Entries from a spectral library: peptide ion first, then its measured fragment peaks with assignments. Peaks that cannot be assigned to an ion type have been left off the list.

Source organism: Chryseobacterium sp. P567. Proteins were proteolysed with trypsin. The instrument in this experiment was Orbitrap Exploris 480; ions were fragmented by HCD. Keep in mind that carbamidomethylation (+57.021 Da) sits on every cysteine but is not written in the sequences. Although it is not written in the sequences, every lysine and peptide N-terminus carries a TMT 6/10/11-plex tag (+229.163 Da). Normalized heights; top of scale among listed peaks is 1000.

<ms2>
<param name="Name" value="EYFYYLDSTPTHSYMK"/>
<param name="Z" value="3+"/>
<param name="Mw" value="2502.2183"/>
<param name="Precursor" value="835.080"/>
<masses>110.071 136.076 171.113 199.108 225.098 230.170 359.213 376.276 392.183 438.734 447.738 507.316 522.276 546.790 669.344 670.382 757.411 804.413 829.068 832.407 894.468 967.471 995.469 1092.569 1108.553 1223.584 1310.607 1393.648 1411.658</masses>
<heights>362 365 45 35 38 1000 102 864 36 83 119 176 99 131 211 194 455 46 50 355 106 40 248 141 77 180 56 62 51</heights>
<ion>"imm. H" "imm. Y" "int TP-CO" "int TP" "int HS" "intact tag" "b(1)" "y(1)" "int YLD" "y(5)-H2O²⁺" "y(5)²⁺" "y(2)" "b(2)" "y(7)²⁺" "b(3)" "y(3)" "y(4)" "a(4)" "parent-H2O³⁺" "b(4)" "y(5)" "a(5)" "b(5)" "y(7)" "b(6)" "b(7)" "b(8)" "b(9)-H2O" "b(9)"</ion>
</ms2>
Reliability: confident, 99%